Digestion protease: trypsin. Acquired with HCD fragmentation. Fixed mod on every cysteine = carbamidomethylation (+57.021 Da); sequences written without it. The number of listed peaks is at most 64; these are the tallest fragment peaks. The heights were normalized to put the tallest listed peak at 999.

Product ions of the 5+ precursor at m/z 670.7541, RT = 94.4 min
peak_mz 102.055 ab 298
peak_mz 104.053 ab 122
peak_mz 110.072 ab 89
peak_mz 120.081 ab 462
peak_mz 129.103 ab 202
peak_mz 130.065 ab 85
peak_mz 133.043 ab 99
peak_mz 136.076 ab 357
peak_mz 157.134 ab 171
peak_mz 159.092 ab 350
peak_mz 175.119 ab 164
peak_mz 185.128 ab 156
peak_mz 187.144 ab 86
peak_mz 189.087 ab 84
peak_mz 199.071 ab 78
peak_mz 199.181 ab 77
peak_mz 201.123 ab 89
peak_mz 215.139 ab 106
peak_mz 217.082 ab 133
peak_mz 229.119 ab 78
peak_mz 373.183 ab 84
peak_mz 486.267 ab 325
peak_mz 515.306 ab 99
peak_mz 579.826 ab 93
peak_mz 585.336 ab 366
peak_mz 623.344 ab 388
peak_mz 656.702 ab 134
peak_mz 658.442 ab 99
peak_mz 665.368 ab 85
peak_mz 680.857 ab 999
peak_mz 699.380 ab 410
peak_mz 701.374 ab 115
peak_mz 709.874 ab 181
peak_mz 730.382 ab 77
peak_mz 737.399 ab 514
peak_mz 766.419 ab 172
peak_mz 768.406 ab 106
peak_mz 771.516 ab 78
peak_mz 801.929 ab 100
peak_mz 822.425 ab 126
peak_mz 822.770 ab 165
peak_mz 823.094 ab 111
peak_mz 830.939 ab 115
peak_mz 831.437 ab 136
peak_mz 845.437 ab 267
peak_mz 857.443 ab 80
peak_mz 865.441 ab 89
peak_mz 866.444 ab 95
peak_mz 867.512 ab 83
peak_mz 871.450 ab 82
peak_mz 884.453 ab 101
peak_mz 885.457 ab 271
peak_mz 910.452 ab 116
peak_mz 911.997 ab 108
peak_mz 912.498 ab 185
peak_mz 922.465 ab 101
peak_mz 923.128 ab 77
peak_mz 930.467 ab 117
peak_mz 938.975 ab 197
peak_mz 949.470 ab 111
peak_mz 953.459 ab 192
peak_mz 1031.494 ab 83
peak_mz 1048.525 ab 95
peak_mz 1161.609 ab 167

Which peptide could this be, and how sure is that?
RSELVNWYLKEIESEIDSEEELINKKR (99%)

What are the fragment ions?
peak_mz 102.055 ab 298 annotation imm. E
peak_mz 104.053 ab 122 annotation n/a
peak_mz 110.072 ab 89 annotation n/a
peak_mz 120.081 ab 462 annotation n/a
peak_mz 129.103 ab 202 annotation n/a
peak_mz 130.065 ab 85 annotation n/a
peak_mz 133.043 ab 99 annotation n/a
peak_mz 136.076 ab 357 annotation imm. Y
peak_mz 157.134 ab 171 annotation n/a
peak_mz 159.092 ab 350 annotation imm. W
peak_mz 175.119 ab 164 annotation y1
peak_mz 185.128 ab 156 annotation n/a
peak_mz 187.144 ab 86 annotation n/a
peak_mz 189.087 ab 84 annotation int. SE-CO
peak_mz 199.071 ab 78 annotation int. SE-H2O
peak_mz 199.181 ab 77 annotation n/a
peak_mz 201.123 ab 89 annotation int. ID-CO
peak_mz 215.139 ab 106 annotation n/a
peak_mz 217.082 ab 133 annotation int. SE
peak_mz 229.119 ab 78 annotation int. ID
peak_mz 373.183 ab 84 annotation b3
peak_mz 486.267 ab 325 annotation b4
peak_mz 515.306 ab 99 annotation y8^2
peak_mz 579.826 ab 93 annotation y9^2
peak_mz 585.336 ab 366 annotation b5
peak_mz 623.344 ab 388 annotation y10^2
peak_mz 656.702 ab 134 annotation n/a
peak_mz 658.442 ab 99 annotation y5
peak_mz 665.368 ab 85 annotation n/a
peak_mz 680.857 ab 999 annotation y11^2
peak_mz 699.380 ab 410 annotation b6
peak_mz 701.374 ab 115 annotation n/a
peak_mz 709.874 ab 181 annotation b11^2
peak_mz 730.382 ab 77 annotation y18^3
peak_mz 737.399 ab 514 annotation y12^2
peak_mz 766.419 ab 172 annotation b12^2
peak_mz 768.406 ab 106 annotation n/a
peak_mz 771.516 ab 78 annotation y6
peak_mz 801.929 ab 100 annotation n/a
peak_mz 822.425 ab 126 annotation y20^3
peak_mz 822.770 ab 165 annotation n/a
peak_mz 823.094 ab 111 annotation n/a
peak_mz 830.939 ab 115 annotation b13^2
peak_mz 831.437 ab 136 annotation b13^2 isotope
peak_mz 845.437 ab 267 annotation y14^2
peak_mz 857.443 ab 80 annotation n/a
peak_mz 865.441 ab 89 annotation b14-H2O^2
peak_mz 866.444 ab 95 annotation n/a
peak_mz 867.512 ab 83 annotation n/a
peak_mz 871.450 ab 82 annotation n/a
peak_mz 884.453 ab 101 annotation y21^3
peak_mz 885.457 ab 271 annotation b7
peak_mz 910.452 ab 116 annotation n/a
peak_mz 911.997 ab 108 annotation n/a
peak_mz 912.498 ab 185 annotation n/a
peak_mz 922.465 ab 101 annotation y22^3
peak_mz 923.128 ab 77 annotation n/a
peak_mz 930.467 ab 117 annotation b15-NH3^2
peak_mz 938.975 ab 197 annotation b15^2
peak_mz 949.470 ab 111 annotation n/a
peak_mz 953.459 ab 192 annotation n/a
peak_mz 1031.494 ab 83 annotation b8-NH3
peak_mz 1048.525 ab 95 annotation b8
peak_mz 1161.609 ab 167 annotation b9

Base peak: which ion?
At m/z 680.857: y11^2, corresponding to the last 11 residues (DSEEELINKKR), charge 2+.